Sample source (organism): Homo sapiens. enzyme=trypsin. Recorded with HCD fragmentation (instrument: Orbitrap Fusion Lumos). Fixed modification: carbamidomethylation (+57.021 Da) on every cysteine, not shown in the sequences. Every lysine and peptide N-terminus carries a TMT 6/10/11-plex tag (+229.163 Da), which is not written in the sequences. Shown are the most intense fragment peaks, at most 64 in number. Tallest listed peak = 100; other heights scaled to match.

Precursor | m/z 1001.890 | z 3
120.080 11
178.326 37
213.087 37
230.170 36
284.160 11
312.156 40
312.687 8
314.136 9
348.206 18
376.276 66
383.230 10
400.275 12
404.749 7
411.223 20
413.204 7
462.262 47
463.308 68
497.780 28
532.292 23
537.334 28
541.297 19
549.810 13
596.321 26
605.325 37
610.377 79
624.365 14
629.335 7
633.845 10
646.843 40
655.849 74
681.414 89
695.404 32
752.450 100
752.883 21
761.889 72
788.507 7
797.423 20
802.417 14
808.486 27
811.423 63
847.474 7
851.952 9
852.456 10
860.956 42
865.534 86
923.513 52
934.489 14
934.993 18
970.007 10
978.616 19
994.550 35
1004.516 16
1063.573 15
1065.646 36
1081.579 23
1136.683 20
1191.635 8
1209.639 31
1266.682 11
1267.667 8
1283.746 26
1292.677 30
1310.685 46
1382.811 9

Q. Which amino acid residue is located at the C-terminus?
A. K, that is, lysine.

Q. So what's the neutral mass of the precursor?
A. Subtract 1.00728 from the m/z and multiply the result by 3: 3002.648 Da.

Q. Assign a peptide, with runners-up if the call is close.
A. GIHSAIDASQTPDVVFASILAAFSK (prob. 99%)

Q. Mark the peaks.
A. imm(F) (120.08), PD internal (213.09), whole tag (230.17), PDV internal (312.16), b4^2 (312.69), TPD internal (314.14), b5^2 (348.21), y1 (376.28), b2 (400.28), b6^2 (404.75), PDVV internal (411.22), TPDV internal (413.20), b7^2 (462.26), y2 (463.31), b8^2 (497.78), b9-18^2 (532.29), b3 (537.33), b9^2 (541.30), b10-18^2 (596.32), b10^2 (605.33), y3 (610.38), b4 (624.37), b11-18^2 (646.84), b11^2 (655.85), y4 (681.41), b5 (695.40), y5 (752.45), b13-18^2 (752.88), b13^2 (761.89), b14-18^2 (802.42), b6 (808.49), b14^2 (811.42), b15-18^2 (851.95), b15-18^2 iso1 (852.46), b15^2 (860.96), y6 (865.53), b7 (923.51), b16^2 (934.49), b16^2 iso1 (934.99), b17^2 (970.01), y7 (978.62), b8 (994.55), b18-18^2 (1004.52), b9-18 (1063.57), y8 (1065.65), b9 (1081.58), y9 (1136.68), b10-18 (1191.64), b10 (1209.64), y10 (1283.75), b11-18 (1292.68), b11 (1310.69), y11 (1382.81)

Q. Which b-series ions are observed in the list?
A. b2, b3, b4, b5, b6, b7, b8, b9, b10, b11, b13, b14, b15, b16 and b17.

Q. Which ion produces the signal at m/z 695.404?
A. m/z 695.404 is labelled b5, which refers to the first 5 residues (GIHSA), charge 1+.

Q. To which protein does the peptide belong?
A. Adenylate kinase 2, mitochondrial (AK2, P54819), residues 205 to 229.